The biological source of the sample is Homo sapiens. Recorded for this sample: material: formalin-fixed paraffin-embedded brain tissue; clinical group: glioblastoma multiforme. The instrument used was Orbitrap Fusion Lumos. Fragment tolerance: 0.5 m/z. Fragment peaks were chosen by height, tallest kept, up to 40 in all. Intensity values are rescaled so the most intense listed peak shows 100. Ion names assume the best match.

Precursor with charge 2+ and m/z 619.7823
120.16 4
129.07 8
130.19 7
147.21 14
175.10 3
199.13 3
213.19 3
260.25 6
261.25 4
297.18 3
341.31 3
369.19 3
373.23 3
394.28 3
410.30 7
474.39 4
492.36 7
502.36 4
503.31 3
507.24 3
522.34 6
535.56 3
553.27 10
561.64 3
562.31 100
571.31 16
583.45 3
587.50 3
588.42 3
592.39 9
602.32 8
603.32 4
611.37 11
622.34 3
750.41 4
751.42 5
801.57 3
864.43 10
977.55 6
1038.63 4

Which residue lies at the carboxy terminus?
Lysine (K)

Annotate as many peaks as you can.
147.21,y1
260.25,y2
373.23,y3
977.55,y8
562.31,y9^2
571.31,b5
522.34,y4-18
553.27,b5-18
120.16,Imm-F

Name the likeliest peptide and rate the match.
NFS[Phospho]AAKS[Phospho]LLK - high, 95%